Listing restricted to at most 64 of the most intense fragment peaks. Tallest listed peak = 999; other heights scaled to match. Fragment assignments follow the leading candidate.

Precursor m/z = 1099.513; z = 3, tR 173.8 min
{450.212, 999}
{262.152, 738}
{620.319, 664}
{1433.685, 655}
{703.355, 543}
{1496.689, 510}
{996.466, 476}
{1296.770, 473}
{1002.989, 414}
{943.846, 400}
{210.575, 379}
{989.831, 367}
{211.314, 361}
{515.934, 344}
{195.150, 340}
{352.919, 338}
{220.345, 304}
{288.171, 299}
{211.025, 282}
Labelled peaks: 262.152: y2; 450.212: y4; 620.319: y6; 996.466: y9; 1496.689: y14; 703.355: y7-CH4SO
Rank 1: AAITSDQIAQAADFFSYGTNDLTQM(+15.99)GLGMSR (prob. 60%)

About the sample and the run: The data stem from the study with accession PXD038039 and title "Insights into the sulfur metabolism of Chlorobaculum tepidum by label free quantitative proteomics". The sample under study is from Chlorobaculum tepidum TLS. Recorded for this sample: material: whole cell lysate; time: 40 hours post incubation. The protease here was trypsin. Fragmentation by HCD.